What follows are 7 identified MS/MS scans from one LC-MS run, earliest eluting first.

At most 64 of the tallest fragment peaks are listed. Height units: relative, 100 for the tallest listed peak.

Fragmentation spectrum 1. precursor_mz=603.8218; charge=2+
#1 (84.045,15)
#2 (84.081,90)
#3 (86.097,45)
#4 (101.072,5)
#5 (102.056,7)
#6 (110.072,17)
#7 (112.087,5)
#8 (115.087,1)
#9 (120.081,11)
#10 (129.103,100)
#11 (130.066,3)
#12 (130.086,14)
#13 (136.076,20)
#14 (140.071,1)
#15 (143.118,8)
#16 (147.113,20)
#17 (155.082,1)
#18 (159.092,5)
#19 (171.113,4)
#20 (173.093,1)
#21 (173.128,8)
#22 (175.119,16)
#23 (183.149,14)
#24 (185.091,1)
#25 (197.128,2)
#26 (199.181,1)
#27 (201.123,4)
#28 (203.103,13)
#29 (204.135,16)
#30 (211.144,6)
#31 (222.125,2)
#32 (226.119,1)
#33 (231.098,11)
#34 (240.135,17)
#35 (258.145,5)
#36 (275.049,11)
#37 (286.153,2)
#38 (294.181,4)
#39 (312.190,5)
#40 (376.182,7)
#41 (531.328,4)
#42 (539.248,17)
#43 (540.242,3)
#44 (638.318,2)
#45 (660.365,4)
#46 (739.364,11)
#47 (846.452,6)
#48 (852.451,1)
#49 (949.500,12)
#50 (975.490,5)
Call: KEPLTVYGDGK [high, 99%]
Explained intensity: 70%
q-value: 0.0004
Observed mass: 1205.629 Da
Assignments:
147.11  y1
204.14  y2
376.18  y4
539.25  y5
638.32  y6
739.36  y7
852.45  y8
949.50  y9
258.15  b2
129.10  y1-H2O
130.09  y1-NH3
240.14  b2-H2O
294.18  int PLT-H2O
312.19  int PLT
84.05  immonium E-H2O
84.08  immonium K-NH3
86.10  immonium L/I
102.06  immonium E
136.08  immonium Y

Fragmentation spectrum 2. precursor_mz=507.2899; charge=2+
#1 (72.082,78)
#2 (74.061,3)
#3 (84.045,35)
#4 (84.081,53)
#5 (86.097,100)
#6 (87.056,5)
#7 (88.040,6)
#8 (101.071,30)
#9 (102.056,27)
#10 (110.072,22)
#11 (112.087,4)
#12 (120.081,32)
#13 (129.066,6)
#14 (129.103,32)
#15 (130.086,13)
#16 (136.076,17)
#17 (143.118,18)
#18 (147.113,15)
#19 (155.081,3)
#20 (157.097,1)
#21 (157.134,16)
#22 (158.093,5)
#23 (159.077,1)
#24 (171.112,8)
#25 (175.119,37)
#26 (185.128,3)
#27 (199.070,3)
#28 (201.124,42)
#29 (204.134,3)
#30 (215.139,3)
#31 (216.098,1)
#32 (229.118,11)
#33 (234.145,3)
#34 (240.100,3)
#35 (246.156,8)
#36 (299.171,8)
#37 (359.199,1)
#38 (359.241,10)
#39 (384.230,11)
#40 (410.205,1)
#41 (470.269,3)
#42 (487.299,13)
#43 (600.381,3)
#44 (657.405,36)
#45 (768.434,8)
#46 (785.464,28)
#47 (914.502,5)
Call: VEQGLQLAR [high, 99%]
Explained intensity: 69%
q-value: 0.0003
Observed mass: 1012.565 Da
Assignments:
175.12  y1
246.16  y2
359.24  y3
487.30  y4
600.38  y5
657.41  y6
785.46  y7
914.50  y8
229.12  b2
768.43  b7
158.09  y1-NH3
470.27  y4-NH3
201.12  a2
143.12  int GL-CO
157.13  int LA-CO
171.11  int GL
185.13  int LA
299.17  int QGL
72.08  immonium V
84.05  immonium E-H2O
86.10  immonium L/I
101.07  immonium Q
102.06  immonium E
112.09  immonium R-NH3

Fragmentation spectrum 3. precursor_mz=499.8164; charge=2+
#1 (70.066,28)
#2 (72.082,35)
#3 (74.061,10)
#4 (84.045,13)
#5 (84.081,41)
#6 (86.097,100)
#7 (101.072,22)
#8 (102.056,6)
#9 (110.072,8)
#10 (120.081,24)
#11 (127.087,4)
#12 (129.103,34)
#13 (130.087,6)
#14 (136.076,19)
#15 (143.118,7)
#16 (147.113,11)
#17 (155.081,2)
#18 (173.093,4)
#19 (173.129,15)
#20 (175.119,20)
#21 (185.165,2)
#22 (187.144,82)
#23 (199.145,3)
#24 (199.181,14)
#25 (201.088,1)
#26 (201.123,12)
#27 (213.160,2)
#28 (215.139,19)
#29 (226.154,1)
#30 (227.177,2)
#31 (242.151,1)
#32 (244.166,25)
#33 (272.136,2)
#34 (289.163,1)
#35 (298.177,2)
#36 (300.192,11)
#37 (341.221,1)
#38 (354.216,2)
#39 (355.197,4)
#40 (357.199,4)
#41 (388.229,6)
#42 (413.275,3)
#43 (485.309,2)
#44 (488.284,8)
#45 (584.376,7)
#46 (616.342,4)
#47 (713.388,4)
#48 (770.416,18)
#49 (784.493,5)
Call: TLTVVLQPK [high, 99%]
Explained intensity: 76%
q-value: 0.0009
Observed mass: 997.618 Da
Assignments:
147.11  y1
244.17  y2
485.31  y4
584.38  y5
784.49  y7
215.14  b2
129.10  y1-H2O
130.09  y1-NH3
226.15  y2-H2O
354.22  y3-H2O
355.20  y3-NH3
298.18  b3-H2O
74.06  a1
187.14  a2
173.13  int TV-CO
185.17  int VL-CO
199.15  int VV
201.12  int TV
213.16  int VL
242.15  int LQ
300.19  int TVV
341.22  int VLQ
413.28  int LTVV
70.07  immonium P
72.08  immonium V
84.05  immonium Q-NH3
84.08  immonium K-NH3
86.10  immonium L/I
101.07  immonium Q

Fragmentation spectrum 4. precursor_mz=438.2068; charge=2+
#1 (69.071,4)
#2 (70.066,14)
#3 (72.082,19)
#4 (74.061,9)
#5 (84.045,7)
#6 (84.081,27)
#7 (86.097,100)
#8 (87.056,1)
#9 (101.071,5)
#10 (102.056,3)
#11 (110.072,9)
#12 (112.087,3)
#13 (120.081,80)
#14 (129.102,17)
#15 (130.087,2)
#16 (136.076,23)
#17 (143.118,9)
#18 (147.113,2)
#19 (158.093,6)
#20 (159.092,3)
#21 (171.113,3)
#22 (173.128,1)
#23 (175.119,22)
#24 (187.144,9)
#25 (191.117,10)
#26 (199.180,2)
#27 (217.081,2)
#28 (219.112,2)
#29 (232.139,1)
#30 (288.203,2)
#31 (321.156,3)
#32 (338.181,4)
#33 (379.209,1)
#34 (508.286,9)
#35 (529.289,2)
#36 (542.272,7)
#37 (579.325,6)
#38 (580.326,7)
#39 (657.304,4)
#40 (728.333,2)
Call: FADYFGR [high, 99%]
Explained intensity: 37%
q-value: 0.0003
Observed mass: 874.399 Da
Assignments:
175.12  y1
232.14  y2
379.21  y3
542.27  y4
657.30  y5
728.33  y6
219.11  b2
158.09  y1-NH3
191.12  a2
112.09  immonium R-NH3
120.08  immonium F
136.08  immonium Y

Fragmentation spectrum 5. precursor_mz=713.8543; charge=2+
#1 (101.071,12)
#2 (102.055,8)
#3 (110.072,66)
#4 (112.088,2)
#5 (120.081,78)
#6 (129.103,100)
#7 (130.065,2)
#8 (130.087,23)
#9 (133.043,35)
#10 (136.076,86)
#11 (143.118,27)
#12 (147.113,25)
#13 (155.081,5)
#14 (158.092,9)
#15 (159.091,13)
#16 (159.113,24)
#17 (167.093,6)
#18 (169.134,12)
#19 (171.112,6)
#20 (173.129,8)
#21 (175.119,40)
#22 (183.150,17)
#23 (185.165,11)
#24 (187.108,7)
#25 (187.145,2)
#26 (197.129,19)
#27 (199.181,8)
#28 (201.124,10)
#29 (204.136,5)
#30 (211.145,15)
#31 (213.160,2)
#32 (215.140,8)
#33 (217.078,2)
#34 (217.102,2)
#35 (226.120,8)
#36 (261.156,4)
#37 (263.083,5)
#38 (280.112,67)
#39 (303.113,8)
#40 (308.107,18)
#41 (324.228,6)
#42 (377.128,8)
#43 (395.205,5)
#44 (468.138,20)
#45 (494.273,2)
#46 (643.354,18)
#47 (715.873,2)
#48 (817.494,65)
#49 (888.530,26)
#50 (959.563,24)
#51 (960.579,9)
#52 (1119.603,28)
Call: C[Carbamidomethyl]FC[Carbamidomethyl]AAPLLVGYR [high, 99%]
Explained intensity: 55%
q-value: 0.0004
Observed mass: 1425.694 Da
Assignments:
175.12  y1
395.21  y3
494.27  y4
817.49  y7
888.53  y8
959.56  y9
1119.60  y10
308.11  b2
468.14  b3
158.09  y1-NH3
133.04  a1
280.11  a2
183.15  int PL-CO
185.17  int LV-CO
211.15  int PL
213.16  int LV
303.11  int C[Carbamidomethyl]AA
324.23  int PLL
112.09  immonium R-NH3
120.08  immonium F
136.08  immonium Y

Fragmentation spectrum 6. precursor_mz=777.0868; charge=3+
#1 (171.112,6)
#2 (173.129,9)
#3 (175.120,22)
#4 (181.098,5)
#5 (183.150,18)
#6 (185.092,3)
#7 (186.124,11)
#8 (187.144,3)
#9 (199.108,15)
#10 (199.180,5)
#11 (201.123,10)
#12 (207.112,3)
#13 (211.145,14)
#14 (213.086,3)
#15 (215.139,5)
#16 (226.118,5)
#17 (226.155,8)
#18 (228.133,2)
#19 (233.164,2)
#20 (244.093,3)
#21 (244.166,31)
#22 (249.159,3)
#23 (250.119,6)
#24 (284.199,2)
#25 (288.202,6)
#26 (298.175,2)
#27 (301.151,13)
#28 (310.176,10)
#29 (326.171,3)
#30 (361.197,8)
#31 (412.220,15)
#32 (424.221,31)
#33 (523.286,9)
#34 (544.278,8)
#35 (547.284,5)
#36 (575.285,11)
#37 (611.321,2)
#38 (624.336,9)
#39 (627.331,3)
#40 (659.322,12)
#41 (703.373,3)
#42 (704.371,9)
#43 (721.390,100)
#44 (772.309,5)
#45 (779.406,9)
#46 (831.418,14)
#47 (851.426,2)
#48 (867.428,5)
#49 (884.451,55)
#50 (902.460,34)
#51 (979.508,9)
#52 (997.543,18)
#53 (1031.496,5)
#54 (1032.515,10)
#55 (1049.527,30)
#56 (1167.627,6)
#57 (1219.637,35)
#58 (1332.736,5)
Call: KSGTTLNEAFLGLLYPTVNYK [high, 99%]
Explained intensity: 68%
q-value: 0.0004
Observed mass: 2328.239 Da
Assignments:
310.18  y2
424.22  y3
523.29  y4
624.34  y5
721.39  y6
361.20  y6++
884.45  y7
997.54  y8
1167.63  y10
831.42  b8
902.46  b9
1049.53  b10
1219.64  b12
1332.74  b13
703.37  y6-H2O
704.37  y6-NH3
867.43  y7-NH3
199.11  b2-NH3
1032.52  b10-NH3
171.11  int LG
173.13  int TV-CO
187.14  int TL-CO
201.12  int TV
215.14  int TL
228.13  int LN
244.09  int NE
284.20  int LGL
298.18  int PTV
412.22  int PTVN
575.29  int PTVNY

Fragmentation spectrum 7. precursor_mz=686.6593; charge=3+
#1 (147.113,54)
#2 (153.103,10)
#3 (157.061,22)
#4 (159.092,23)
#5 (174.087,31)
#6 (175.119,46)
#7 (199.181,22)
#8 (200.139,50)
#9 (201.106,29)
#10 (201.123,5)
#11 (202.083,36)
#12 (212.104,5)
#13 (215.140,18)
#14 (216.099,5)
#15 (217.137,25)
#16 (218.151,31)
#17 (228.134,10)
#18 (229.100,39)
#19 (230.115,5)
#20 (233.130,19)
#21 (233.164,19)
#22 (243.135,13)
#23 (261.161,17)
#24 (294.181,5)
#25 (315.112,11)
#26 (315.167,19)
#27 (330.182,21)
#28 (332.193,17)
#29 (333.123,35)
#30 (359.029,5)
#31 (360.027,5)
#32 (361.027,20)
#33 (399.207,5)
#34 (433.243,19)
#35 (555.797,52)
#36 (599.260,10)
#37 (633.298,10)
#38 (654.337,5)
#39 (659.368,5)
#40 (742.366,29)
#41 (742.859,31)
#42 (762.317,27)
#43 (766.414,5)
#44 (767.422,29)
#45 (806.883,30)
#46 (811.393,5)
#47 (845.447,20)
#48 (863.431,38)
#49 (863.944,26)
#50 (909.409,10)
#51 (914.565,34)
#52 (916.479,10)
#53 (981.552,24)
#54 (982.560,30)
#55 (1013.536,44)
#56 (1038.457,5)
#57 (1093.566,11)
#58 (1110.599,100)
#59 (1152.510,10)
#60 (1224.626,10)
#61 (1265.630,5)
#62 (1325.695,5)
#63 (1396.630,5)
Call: NSMLEAFEREFEAATNAK [high, 99%]
Explained intensity: 31%
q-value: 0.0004
Observed mass: 2056.956 Da
Assignments:
147.11  y1
218.15  y2
332.19  y3
433.24  y4
1265.63  y11
742.37  y13++
806.88  y14++
863.43  y15++
202.08  b2
333.12  b3
200.14  y2-H2O
201.12  y2-NH3
315.17  y3-NH3
315.11  b3-H2O
174.09  a2

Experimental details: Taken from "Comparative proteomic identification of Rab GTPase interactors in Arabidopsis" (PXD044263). Taxon: Arabidopsis thaliana. Experimental condition: strain: Col-0; material: roots; treatment: naphthyl acetic acid; dose: 5 µM; time: 3 days after treatment (17 days growth); medium: 0.3x Murashige and Skoog, 1% sucrose, liquid; extract: anti-GFP co-immunoprecipitation of crosslinked microsomes. The proteins underwent trypsin digestion. Measured on Q Exactive.